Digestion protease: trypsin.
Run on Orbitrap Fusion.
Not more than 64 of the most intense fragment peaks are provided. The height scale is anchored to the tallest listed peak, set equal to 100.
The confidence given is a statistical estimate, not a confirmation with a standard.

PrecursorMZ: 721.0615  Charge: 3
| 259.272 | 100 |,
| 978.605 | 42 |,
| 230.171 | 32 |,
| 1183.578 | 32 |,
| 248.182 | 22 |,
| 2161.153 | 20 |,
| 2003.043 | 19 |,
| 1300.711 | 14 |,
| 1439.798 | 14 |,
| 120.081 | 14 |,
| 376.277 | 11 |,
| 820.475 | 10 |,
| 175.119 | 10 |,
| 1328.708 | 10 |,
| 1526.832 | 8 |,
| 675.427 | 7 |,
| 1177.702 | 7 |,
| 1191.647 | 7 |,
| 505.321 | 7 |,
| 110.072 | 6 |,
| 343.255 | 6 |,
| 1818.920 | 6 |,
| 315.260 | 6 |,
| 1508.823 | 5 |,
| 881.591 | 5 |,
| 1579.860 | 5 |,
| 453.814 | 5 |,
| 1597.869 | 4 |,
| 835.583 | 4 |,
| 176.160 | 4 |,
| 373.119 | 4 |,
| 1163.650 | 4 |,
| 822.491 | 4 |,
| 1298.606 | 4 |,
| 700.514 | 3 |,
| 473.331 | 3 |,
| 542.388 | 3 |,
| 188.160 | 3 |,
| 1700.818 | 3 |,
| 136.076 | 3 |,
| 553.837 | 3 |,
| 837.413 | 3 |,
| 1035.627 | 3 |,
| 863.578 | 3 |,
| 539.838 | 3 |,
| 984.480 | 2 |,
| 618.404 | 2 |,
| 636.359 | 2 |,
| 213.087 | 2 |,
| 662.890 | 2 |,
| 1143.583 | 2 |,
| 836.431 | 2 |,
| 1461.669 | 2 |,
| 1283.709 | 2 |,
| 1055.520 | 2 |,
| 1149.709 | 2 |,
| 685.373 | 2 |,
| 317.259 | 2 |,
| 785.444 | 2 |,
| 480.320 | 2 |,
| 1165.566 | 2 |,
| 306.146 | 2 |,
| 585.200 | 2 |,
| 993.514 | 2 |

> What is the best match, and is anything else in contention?
[TMT6plex]-IK[TMT6plex]YN[Deamidated]GAAFDSAFIER (confidence 99%)

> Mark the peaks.
120.081: imm. F
136.076: imm. Y
175.119: y1
230.171: cleaved tag
306.146: int SAF
315.260: a1
343.255: b1
553.837: b6++
636.359: int K[TMT6plex]YN[Deamidated]
662.890: b8++
700.514: b2
835.583: a3
837.413: y7
863.578: b3
978.605: b4
984.480: y8
1035.627: b5
1055.520: y9
1149.709: a7
1165.566: y11-H2O
1177.702: b7
1183.578: y11
1298.606: y12
1439.798: b9
1461.669: y13
1508.823: b10-H2O
1526.832: b10
1579.860: b11-H2O
1597.869: b11
1818.920: y14

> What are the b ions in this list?
b1, b2, b3, b4, b5, b6, b7, b8, b9, b10 and b11.

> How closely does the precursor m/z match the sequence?
+0.3 ppm, based on a calculated m/z of 721.0613.